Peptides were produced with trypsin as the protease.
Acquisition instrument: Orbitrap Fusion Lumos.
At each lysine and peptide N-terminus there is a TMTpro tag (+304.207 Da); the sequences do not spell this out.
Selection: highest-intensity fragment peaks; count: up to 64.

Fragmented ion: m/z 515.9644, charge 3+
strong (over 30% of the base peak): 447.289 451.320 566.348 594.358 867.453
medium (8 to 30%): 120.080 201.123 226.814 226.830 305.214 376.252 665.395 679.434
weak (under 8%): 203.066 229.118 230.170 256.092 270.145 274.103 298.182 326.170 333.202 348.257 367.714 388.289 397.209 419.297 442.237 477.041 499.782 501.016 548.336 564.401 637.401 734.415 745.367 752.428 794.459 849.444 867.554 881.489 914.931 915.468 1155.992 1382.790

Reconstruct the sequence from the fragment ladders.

The precursor's neutral mass is 1544.871 Da, given m/z 515.9644 and charge 3+.

y ions read from the C-terminal end; the starting point is water plus a proton (19.018):
y1 451.320: +432.302 = K(+304.21)
y2 566.348: +115.028 = D
y3 679.434: +113.086 = L/I
y4 794.459: +115.025 = D
y5 881.489: +87.030 = S
End of the y ladder to MH+: 664.39 = a stretch that the mass alone does not identify

b ions read from the N-terminal end; the starting point is a proton (1.007):
b1 376.252: +375.245 = A with the terminal +304.21
b2 447.289: +71.037 = A
b3 594.358: +147.069 = F
b4 665.395: +71.037 = A
b5 752.428: +87.033 = S
b6 867.453: +115.025 = D
From the last b ion up to MH+ less water: 660.42 = a stretch that the mass alone does not identify

Calculated mass 1544.870 Da; matched peptide AAFASDLDK. Caveat: nothing in these steps tells L from I.

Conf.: confident, 99%
Peak labels:
mz,ion
451.320,y1
566.348,y2
679.434,y3
794.459,y4
881.489,y5
376.252,b1
447.289,b2
594.358,b3
665.395,b4
752.428,b5
867.453,b6
548.336,y2-H2O
734.415,b5-H2O
849.444,b6-H2O
348.257,a1
419.297,a2
637.401,a4
201.123,int(DL-CO)
203.066,int(SD)
229.118,int(DL)
256.092,int(ASD-H2O)
274.103,int(ASD)
120.080,imm F
305.214,tag ion